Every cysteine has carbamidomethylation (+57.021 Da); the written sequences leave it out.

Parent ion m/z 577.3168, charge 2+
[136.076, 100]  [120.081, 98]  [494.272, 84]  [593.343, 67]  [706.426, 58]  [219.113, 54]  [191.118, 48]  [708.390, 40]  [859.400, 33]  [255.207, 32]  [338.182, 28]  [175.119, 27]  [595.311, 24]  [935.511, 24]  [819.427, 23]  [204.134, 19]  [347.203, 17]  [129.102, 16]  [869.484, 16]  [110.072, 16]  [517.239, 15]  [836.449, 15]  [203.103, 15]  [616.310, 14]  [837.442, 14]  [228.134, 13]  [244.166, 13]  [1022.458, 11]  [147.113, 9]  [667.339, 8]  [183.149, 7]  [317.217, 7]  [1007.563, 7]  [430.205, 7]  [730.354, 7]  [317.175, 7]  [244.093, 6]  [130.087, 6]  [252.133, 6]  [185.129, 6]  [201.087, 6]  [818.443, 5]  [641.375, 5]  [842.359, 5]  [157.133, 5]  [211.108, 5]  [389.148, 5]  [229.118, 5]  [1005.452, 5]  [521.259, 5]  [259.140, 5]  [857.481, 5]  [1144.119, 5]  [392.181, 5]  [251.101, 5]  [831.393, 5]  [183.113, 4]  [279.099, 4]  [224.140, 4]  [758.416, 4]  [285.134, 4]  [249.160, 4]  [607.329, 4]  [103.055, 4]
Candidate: FAVQLDYLGK
Est. probability: 99%
Other candidates: nothing close
Modifications: none
Elemental formula: C55H84N12O15
Theoretical neutral mass: 1152.6179 Da
Precursor mass error: +1.0 ppm
Explained intensity: 46%
Bonds covered: 7 of 9
Measured neutral mass: 1152.619 Da
Stretches of unproven order: F1-A2, D6-Y7
Identified fragments:
147.113 → y1+
204.134 → y2+
317.217 → y3+
595.311 → y5+
708.390 → y6+
836.449 → y7+
935.511 → y8+
219.113 → b2+
129.102 → y1-H2O+
130.087 → y1-NH3+
818.443 → y7-H2O+
819.427 → y7-NH3+
191.118 → a2+
228.134 → internal-VQ
229.118 → internal-LD
251.101 → internal-DY-CO
279.099 → internal-DY
392.181 → internal-LDY
120.081 → imm(F)
136.076 → imm(Y)
Likely also present: KCEVVNEYLVFATR, charge 3, m/z 576.63; its peaks: y1+ 175.119, y3+ 347.203, y4+ 494.272, b4+ 517.239, y5+ 593.343, b5+ 616.310, y6+ 706.426, b6+ 730.354, b7+ 859.400, y7+ 869.484, b8+ 1022.458

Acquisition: Taxon: Drosophila melanogaster. Sperm in LDS buffer with reducing agent, 1D SDS-PAGE, in-gel trypsin digestion; nano C18 EASY-spray column, 120 min acetonitrile gradient; Q Exactive, data-dependent Top 20 MS/MS. The sample: strain: w1118; material: sperm from seminal vesicles; time: 7 days old; medium: cornmeal medium. Proteolysis was carried out with trypsin. The mass spectrometer used for acquisition was Q Exactive.